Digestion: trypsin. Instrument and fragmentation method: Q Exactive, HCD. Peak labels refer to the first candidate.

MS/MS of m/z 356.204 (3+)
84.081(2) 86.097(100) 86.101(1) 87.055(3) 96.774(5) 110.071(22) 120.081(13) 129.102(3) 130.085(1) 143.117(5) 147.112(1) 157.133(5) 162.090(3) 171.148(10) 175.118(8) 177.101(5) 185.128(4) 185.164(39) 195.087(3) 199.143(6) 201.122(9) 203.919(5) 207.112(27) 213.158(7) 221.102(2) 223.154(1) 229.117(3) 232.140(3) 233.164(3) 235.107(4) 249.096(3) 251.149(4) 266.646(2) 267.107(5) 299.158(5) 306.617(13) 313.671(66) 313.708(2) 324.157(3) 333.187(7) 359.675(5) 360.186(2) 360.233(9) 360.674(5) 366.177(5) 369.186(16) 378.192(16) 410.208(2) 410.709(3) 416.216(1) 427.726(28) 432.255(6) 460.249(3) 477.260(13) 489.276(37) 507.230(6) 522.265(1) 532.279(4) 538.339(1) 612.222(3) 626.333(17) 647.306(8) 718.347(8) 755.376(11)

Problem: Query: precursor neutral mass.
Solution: 1065.590 Da = 3 × (m/z − 1.00728).

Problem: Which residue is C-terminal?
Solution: R, that is, arginine.

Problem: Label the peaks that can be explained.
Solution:
mz,ion
86.097,imm(L/I)
110.071,imm(H)
171.148,internal VV-CO
175.118,y1+
185.164,a2+
195.087,internal HG
199.143,internal VV
201.122,internal VE-CO
213.158,b2+
229.117,internal VE
249.096,internal EH-H2O
267.107,internal EH
313.671,y6++
333.187,y3+
366.177,internal VEH
369.186,y7-H2O++
378.192,y7++
427.726,y8++
432.255,y4+
477.260,y9++
489.276,y5+
626.333,y6+
755.376,y7+

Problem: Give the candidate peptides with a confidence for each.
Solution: LVVEHGVSAR
P(correct): 99%

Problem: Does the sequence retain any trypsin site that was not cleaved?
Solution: No.

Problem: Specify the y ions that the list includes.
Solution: y1, y3, y4, y5, y6, y7, y8 and y9.

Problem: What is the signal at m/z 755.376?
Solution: The ion observed at m/z 755.376 is y7+. It represents the last 7 residues (EHGVSAR), charge 1+.

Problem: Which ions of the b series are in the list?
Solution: b2.